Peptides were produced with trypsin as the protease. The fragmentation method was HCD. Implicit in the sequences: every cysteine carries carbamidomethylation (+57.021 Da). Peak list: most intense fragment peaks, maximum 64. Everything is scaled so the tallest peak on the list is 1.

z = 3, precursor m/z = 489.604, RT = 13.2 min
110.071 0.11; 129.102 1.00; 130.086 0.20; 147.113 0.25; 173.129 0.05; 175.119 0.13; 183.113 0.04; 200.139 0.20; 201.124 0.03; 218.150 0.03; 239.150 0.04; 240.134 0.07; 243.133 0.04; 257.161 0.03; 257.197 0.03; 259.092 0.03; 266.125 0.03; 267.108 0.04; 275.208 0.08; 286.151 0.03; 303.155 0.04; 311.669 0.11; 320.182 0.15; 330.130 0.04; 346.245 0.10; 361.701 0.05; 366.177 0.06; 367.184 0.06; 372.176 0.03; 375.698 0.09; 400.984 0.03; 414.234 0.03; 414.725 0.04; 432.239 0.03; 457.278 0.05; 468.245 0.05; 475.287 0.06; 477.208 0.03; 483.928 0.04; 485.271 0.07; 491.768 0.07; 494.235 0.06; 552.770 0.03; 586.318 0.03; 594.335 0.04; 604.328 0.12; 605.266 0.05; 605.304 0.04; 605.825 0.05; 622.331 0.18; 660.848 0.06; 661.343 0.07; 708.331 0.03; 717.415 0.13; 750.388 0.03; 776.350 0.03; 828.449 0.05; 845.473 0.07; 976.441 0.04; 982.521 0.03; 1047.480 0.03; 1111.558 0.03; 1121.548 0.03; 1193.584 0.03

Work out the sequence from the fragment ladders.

From precursor m/z 489.604 and charge 3+, the neutral mass comes to 1465.790 Da.

y ions, from the C-terminus, starting at water plus a proton (19.018):
y1 147.113: +128.095 = K
y2 275.208: +128.095 = K
y3 346.245: +71.037 = A
y4 475.287: +129.042 = E
y5 604.328: +129.041 = E
y6 717.415: +113.087 = L/I
y7 845.473: +128.058 = Q
Interval from the last y ion to the full peptide (MH+): 621.32 = a stretch that the mass alone does not identify

b series (read from the N-terminus; start 1.007, a proton):
b2 257.161: +256.154 = a gap (could be K + Q, in either order)
b4 485.271: +228.110 = a gap (could be D + L/I, or E + V, or M + P, in either order)
b5 622.331: +137.060 = H
b6 750.388: +128.057 = Q
b 1121.548: +371.160 = a stretch that the mass alone does not identify
Taking water and the last b ion from MH+ leaves 327.24 = a stretch that the mass alone does not identify

Partial sequence: {256.154}{228.110}HQLEEAKK. L is written for L/I.

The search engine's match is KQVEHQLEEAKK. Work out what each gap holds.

The gap of 256.154 is KQ, calculated 256.154.
The gap of 228.110 is VE, calculated 228.111.
The whole peptide comes to 1465.789 Da, against 1465.790 measured.

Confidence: 0.99
Interpreted peaks: 110.071 = Imm-H; 129.102 = y1-H2O; 130.086 = y1-NH3; 147.113 = y1; 200.139 = internal-AK; 239.150 = b2-H2O; 240.134 = b2-NH3; 243.133 = internal-LE; 257.161 = b2; 257.197 = y2-H2O; 259.092 = internal-EE; 266.125 = internal-HQ; 267.108 = internal-EH; 275.208 = y2; 303.155 = b5-NH3(2+); 311.669 = b5(2+); 330.130 = internal-EEA; 346.245 = y3; 366.177 = internal-VEH; 367.184 = b6-NH3(2+); 372.176 = internal-LEE; 375.698 = b6(2+); 414.234 = y7-H2O(2+); 414.725 = y7-NH3(2+); 432.239 = b7(2+); 457.278 = y4-H2O; 468.245 = b4-NH3; 475.287 = y4; 483.928 = parent-NH3(3+); 485.271 = b4; 491.768 = y8(2+); 494.235 = internal-QVEH; 552.770 = b9-NH3(2+); 586.318 = y5-H2O; 594.335 = a5; 604.328 = y5; 605.304 = b5-NH3; 605.825 = y10(2+); 622.331 = b5; 660.848 = b11(2+); 661.343 = y11-NH3(2+); 717.415 = y6; 750.388 = b6; 828.449 = y7-NH3; 845.473 = y7; 1121.548 = b9